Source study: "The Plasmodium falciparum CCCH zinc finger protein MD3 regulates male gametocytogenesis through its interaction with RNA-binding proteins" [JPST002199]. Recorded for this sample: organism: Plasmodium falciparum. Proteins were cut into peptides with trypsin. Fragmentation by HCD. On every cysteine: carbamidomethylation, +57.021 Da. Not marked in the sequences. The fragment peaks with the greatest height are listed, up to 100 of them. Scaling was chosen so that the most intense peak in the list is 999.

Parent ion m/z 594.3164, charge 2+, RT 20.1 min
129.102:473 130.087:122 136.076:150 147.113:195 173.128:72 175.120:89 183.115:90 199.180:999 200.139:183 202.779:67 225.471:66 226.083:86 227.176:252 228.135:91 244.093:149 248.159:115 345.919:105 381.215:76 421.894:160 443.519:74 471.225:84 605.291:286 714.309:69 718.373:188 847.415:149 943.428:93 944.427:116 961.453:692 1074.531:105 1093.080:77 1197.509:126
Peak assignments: 129.102 = y1-H2O | 130.087 = y1-NH3 | 147.113 = y1 | 199.180 = a2 | 200.139 = int(IN-CO) | 226.083 = int(NE-H2O) | 227.176 = b2 | 228.135 = int(IN) | 244.093 = int(NE) | 248.159 = y2 | 605.291 = y5 | 718.373 = y6 | 847.415 = y7 | 944.427 = y8-NH3 | 961.453 = y8 | 1074.531 = y9
Peptide call: IINEINNETK (99%)
PTMs: none
Elemental formula: C50H86N14O19
Theoretical neutral mass: 1186.6194 Da
Neutral mass: 1186.618 Da